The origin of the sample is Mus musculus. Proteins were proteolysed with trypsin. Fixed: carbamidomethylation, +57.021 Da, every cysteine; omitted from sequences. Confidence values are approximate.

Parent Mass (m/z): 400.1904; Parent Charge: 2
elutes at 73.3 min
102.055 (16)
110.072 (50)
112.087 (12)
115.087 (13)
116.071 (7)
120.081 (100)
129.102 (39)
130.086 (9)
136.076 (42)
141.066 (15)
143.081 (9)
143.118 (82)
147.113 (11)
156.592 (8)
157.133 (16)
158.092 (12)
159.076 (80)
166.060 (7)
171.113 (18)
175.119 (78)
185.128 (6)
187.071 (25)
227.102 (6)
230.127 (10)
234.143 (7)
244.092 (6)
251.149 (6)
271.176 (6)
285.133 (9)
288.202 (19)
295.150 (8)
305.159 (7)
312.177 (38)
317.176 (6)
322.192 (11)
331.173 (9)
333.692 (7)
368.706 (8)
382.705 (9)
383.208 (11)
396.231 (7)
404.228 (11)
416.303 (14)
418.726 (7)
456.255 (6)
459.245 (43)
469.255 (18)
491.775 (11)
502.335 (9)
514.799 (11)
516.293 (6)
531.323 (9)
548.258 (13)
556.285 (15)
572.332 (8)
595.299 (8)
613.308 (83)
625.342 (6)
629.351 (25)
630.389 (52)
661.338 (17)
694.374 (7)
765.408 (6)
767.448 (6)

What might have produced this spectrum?
  DAGSFFR, 98%

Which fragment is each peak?
175.119 -> y1 | 469.255 -> y3 | 556.285 -> y4 | 613.308 -> y5 | 187.071 -> b2 | 244.092 -> b3 | 158.092 -> y1-NH3 | 305.159 -> y2-NH3 | 595.299 -> y5-H2O | 159.076 -> a2 | 112.087 -> imm(R-NH3) | 120.081 -> imm(F)

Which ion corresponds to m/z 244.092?
It is b3 at m/z 244.092: the first 3 residues (DAG), charge 1+.

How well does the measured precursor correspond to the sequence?
Calculated m/z 400.1903 implies an error of +0.2 ppm.

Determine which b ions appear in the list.
b2 and b3.

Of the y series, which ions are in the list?
y1, y3, y4 and y5.